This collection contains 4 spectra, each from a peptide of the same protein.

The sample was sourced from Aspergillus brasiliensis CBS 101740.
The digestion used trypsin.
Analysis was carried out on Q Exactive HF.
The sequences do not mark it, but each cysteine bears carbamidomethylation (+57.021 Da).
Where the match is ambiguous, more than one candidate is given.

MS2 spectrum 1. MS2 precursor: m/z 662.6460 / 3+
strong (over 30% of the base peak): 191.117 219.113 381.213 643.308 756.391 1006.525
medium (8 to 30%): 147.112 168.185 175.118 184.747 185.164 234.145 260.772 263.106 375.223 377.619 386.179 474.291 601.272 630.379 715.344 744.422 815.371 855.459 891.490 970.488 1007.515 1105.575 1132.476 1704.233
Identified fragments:
ion	m/z
y1	147.112
y2	234.145
y3	381.213
y5	643.308
y6	756.391
y7	855.459
y8	970.488
b3	386.179
b5	601.272
b7	815.371
Match: TFHNTVDNSDVLFDFSK (99%)

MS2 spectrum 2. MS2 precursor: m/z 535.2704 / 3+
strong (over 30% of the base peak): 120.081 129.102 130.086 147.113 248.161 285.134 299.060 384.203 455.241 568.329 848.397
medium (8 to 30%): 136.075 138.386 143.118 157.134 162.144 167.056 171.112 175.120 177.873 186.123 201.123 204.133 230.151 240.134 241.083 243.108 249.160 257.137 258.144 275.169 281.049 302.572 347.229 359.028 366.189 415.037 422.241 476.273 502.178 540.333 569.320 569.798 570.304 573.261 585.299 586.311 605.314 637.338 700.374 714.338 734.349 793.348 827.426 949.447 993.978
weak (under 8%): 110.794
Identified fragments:
ion	m/z
y1	147.113
y2	248.161
y3	347.229
y4	476.273
y5	605.314
y6	734.349
y7	848.397
y8	949.447
b2	285.134
b3	384.203
b4	455.241
b5	568.329
y1-H2O	129.102
y1-NH3	130.086
y2-H2O	230.151
b3-H2O	366.189
b6-H2O	637.338
a2	257.137
a5	540.333
internal VA-CO	143.118
internal VA	171.112
internal LS	201.123
internal NEEE	502.178
imm(F)	120.081
Match: HFVALSTNEEEVTK (99%)

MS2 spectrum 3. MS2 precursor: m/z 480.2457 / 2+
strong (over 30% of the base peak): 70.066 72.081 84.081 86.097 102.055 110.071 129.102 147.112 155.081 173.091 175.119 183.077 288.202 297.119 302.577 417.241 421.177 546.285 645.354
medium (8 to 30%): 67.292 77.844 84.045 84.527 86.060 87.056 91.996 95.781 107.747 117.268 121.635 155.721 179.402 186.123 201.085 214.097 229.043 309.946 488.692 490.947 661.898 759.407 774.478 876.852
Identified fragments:
ion	m/z
y1	175.119
y2	288.202
y3	417.241
y4	546.285
y5	645.354
y6	759.407
b2	201.085
b2-H2O	183.077
b3-H2O	297.119
a1	102.055
a2	173.091
imm(V)	72.081
imm(E-H2O)	84.045
imm(L/I)	86.097
imm(N)	87.056
Match: EANVEELR (99%)

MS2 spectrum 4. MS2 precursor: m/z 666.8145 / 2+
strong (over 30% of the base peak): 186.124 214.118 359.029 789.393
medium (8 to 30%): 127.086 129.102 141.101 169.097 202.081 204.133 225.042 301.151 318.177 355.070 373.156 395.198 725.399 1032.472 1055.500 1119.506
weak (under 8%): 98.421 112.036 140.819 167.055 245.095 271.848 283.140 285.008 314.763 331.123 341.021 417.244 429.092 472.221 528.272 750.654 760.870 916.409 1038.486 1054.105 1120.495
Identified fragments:
ion	m/z
y2	204.133
y3	318.177
y4	417.244
y7	789.393
y7^2	395.198
y9	1032.472
y10	1119.506
b2	214.118
b3	301.151
y1-H2O	129.102
y5-NH3	528.272
b3-H2O	283.140
a2	186.124
internal SN	202.081
internal PM[Oxidation]	245.095
internal SNE	331.123
internal PM[Oxidation]Q	373.156
internal PM[Oxidation]QV	472.221
Match: NVSNEPM[Oxidation]QVNGK (99%)

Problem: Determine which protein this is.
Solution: Glucose-6-phosphate isomerase (ASPBRDRAFT_43188, A0A1L9UJF7).

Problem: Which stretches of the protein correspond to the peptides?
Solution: TFHNTVDNSDVLFDFSK (46-62), EANVEELR (79-86), NVSNEPMQVNGK (110-121), HFVALSTNEEEVTK (247-260).

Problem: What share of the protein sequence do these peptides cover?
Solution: 51 of 553 residues, which is 9%.